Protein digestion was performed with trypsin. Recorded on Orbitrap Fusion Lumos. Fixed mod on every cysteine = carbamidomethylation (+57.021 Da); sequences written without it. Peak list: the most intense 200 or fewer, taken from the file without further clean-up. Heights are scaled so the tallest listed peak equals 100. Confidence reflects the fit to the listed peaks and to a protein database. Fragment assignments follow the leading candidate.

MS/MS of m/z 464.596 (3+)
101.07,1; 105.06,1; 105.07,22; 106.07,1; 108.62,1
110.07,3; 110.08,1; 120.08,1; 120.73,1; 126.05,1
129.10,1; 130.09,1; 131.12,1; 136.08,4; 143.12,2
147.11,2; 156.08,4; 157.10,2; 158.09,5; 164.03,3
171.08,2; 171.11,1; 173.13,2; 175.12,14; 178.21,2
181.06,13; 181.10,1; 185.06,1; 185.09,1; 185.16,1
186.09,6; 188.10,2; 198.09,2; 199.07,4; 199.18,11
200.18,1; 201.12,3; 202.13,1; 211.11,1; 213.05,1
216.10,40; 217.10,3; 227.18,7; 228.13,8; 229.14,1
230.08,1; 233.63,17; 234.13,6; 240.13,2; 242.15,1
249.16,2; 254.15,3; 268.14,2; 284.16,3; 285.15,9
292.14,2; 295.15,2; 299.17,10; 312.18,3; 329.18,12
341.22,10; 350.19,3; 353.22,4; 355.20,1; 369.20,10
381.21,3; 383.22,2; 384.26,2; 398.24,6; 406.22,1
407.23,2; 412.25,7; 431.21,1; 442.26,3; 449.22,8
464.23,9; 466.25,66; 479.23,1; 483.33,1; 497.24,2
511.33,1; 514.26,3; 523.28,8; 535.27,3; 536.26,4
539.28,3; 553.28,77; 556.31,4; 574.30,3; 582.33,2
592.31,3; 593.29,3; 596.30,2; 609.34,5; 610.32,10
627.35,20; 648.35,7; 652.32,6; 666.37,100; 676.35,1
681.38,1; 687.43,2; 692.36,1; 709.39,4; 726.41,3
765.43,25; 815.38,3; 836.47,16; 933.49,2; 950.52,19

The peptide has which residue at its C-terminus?
Arginine (R)

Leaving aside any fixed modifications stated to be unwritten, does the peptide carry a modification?
No.

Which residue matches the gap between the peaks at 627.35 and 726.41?
The residue mass of valine (V) is 99.07, which matches the gap of 99.06.

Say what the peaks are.
imm(Q) (101.07) | imm(H) (110.07) | int(AV-CO) (143.12) | int(SP-CO) (157.10) | y1-NH3+ (158.09) | int(AV) (171.11) | int(LS-CO) (173.13) | y1+ (175.12) | int(SP) (185.09) | int(NA) (186.09) | a2+ (188.10) | b2-H2O+ (198.09) | b2-NH3+ (199.07) | int(LL-CO) (199.18) | int(LL-CO) 13C (200.18) | int(LS) (201.12) | int(LS) 13C (202.13) | b2+ (216.10) | b2+ 13C (217.10) | int(LL) (227.18) | int(LN) (228.13) | int(LN) 13C (229.14) | y4++ (233.63) | y4++ 13C (234.13) | int(QL) (242.15) | y5-H2O++ (268.14) | int(NAV) (285.15) | int(PGH) (292.14) | y2-NH3+ (295.15) | int(LNA) (299.17) | y2+ (312.18) | b3+ (329.18) | int(LLN) (341.22) | int(LSPG) (355.20) | y3+ (369.20) | y7++ (383.22) | int(LNAV) (398.24) | int(LLNA) (412.25) | b4+ (442.26) | y4-NH3+ (449.22) | y4+ (466.25) | y5-H2O+ (535.27) | y5-NH3+ (536.26) | b5-NH3+ (539.28) | y5+ (553.28) | b5+ (556.31) | b12++ (609.34) | b6-NH3+ (610.32) | b6+ (627.35) | y6-H2O+ (648.35) | y6+ (666.37) | b7-NH3+ (709.39) | b7+ (726.41) | y7+ (765.43) | y8+ (836.47) | y9-NH3+ (933.49) | y9+ (950.52)

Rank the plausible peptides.
SQLLNAVLSPGHR (prob. 0.99)

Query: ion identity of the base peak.
Peak m/z 666.37 -> y6+: the last 6 residues (LSPGHR), charge 1+.

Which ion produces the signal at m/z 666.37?
What appears at m/z 666.37 is y6+, namely the last 6 residues (LSPGHR), charge 1+.

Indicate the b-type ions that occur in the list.
b2, b3, b4, b5, b6, b7 and b12.

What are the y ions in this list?
y1, y2, y3, y4, y5, y6, y7, y8 and y9.